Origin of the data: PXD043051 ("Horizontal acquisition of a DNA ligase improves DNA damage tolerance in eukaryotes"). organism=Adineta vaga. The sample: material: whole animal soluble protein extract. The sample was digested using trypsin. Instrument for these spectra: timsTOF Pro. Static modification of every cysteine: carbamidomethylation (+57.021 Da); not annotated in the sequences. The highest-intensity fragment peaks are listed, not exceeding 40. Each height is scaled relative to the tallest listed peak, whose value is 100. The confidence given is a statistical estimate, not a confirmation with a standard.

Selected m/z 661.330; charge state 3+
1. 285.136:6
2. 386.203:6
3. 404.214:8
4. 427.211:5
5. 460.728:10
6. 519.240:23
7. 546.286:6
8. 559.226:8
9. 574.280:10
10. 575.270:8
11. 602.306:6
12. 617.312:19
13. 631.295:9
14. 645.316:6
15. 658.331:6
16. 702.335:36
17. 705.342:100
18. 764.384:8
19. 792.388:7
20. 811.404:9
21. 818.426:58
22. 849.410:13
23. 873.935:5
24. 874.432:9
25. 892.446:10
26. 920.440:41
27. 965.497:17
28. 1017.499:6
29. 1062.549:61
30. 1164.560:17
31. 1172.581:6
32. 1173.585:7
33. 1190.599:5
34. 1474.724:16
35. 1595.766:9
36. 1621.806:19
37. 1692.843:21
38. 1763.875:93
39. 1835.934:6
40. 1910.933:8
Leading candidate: AFAAFHFQPFISVDEQK, very strong
Mods: none
Chemical formula: C95H132N22O25
Cleavages seen: 13 of 16
Interpreted peaks: 285.136 [FH internal] | 386.203 [y3-H2O] | 404.214 [y3] | 427.211 [AAFH internal] | 460.728 [b8 2+] | 519.240 [y4] | 574.280 [b10-NH3 2+] | 645.316 [b6] | 705.342 [y6] | 764.384 [a7] | 792.388 [b7] | 811.404 [y13 2+] | 818.426 [y7] | 873.935 [y15-NH3 2+] | 874.432 [y15-NH3 2+ isotope] | 892.446 [a8] | 920.440 [b8] | 965.497 [y8] | 1017.499 [b9] | 1062.549 [y9] | 1164.560 [b10] | 1172.581 [y10-H2O] | 1173.585 [y10-NH3] | 1190.599 [y10] | 1474.724 [y12] | 1621.806 [y13] | 1692.843 [y14] | 1763.875 [y15] | 1910.933 [y16]